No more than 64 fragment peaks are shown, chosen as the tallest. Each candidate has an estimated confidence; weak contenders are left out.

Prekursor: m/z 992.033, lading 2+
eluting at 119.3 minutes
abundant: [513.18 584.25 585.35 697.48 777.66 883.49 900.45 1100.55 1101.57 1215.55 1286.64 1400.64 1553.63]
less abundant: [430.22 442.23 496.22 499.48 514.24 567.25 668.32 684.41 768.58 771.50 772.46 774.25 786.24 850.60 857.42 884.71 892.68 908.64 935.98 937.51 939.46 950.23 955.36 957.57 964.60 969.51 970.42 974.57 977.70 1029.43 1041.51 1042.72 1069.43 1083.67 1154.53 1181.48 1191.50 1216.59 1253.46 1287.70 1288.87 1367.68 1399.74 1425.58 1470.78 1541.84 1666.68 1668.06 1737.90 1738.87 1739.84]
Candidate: (+57.02)-AALEAAIADAEQRGELAVK (70%)
Precursor neutral mass: 1982.051 Da
Peak identities: y4+ at 430.22 | y7+ +RGE at 772.46 | y8+ +Q at 900.45 | y9+ +E at 1029.43 | y10+ +A at 1100.55 | y11+ +D at 1215.55 | y12+ +A at 1286.64 | y13+ +I at 1399.74 | y14+ +A at 1470.78 | y15+ +A at 1541.84 | y15++ at 771.50 | y17++ +LE at 892.68 | b4+ at 442.23 | b5+ +A at 513.18 | b6+ +A at 584.25 | b7+ +I at 697.48 | b8+ +A at 768.58 | b9+ +D at 883.49 | b13+ at 1367.68 | b13++ at 684.41 | b15+ +GE at 1553.63 | b15++ at 777.66 | b16+ +L at 1666.68 | b17+ +A at 1737.90 | b11+ or y10-NH3+ at 1083.67 | b5+ iso1 at 514.24 | b6+ iso1 at 585.35 | y10+ iso1 at 1101.57 | y11+ iso1 at 1216.59 | y12+ iso1 at 1287.70 | b17+ iso1 at 1738.87

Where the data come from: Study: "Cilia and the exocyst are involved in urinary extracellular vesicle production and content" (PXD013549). Sample organism: Canis lupus familiaris. Conditions of this sample: strain: MDCK; material: extracellular vesicles from conditioned medium; medium: MEM with 5% exosome-depleted FBS; extract: ultracentrifugation pellet, tryptic digest. Digested with trypsin. Instrument: LTQ Orbitrap Elite. Low-resolution MS/MS; allow 0.5 m/z on fragment masses.